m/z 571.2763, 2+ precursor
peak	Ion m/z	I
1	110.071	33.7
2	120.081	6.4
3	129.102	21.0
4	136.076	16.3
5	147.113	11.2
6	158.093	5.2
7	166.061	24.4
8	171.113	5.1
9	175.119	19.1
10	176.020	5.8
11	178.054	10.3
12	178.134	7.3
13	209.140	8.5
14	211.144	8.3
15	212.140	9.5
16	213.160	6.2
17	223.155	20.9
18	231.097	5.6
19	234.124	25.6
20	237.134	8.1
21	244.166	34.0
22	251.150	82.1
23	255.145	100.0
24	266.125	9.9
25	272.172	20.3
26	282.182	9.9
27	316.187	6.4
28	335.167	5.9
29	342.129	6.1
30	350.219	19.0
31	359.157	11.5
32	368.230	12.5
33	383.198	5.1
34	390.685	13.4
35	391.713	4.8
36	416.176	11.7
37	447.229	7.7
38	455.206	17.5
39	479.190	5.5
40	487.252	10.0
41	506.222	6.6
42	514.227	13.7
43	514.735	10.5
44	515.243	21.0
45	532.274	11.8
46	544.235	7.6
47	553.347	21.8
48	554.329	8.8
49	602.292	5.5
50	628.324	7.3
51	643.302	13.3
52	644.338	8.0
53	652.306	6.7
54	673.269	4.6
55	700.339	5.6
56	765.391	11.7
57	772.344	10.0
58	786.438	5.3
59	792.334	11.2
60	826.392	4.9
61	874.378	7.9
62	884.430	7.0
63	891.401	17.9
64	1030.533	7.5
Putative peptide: LHVFMHQET
Estimated confidence: high
Theoretical neutral mass: 1140.5386 Da | Cleavages seen: 6 of 8 | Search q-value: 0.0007 | Protein's organism: Mus musculus | Neutral mass: 1140.538 Da | Order not fixed by the main ion series: F4-M5, E8-T9
Labelled peaks: [(251.15, "b2"), (110.07, "immonium H"), (515.24, "int. HVFM"), (223.16, "a2"), (350.22, "b3"), (891.40, "y7"), (514.23, "y4"), (765.39, "b6"), (416.18, "int. FMH"), (359.16, "y3-H2O"), (792.33, "y6"), (514.74, "y8++"), (874.38, "y7-NH3"), (447.23, "b7++"), (544.24, "int. FMHQ"), (628.32, "b5"), (506.22, "y8-NH3++"), (120.08, "immonium F"), (231.10, "y2-H2O"), (383.20, "b6++")]

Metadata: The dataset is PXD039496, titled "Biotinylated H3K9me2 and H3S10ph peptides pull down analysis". The biological material was derived from Mus musculus. The sample: strain: EGFP-SSC cell line; material: spermatogonial stem cell lysate; treatment: H3S10ph peptide bait; time: 48 h differentiation co-culture; extract: biotin-streptavidin peptide pull-down, on-bead digest. Enzyme: trypsin. The peptides were measured on Orbitrap Fusion Lumos. Multiply charged fragments may be listed at their singly charged m/z, since the data were charge-deconvoluted.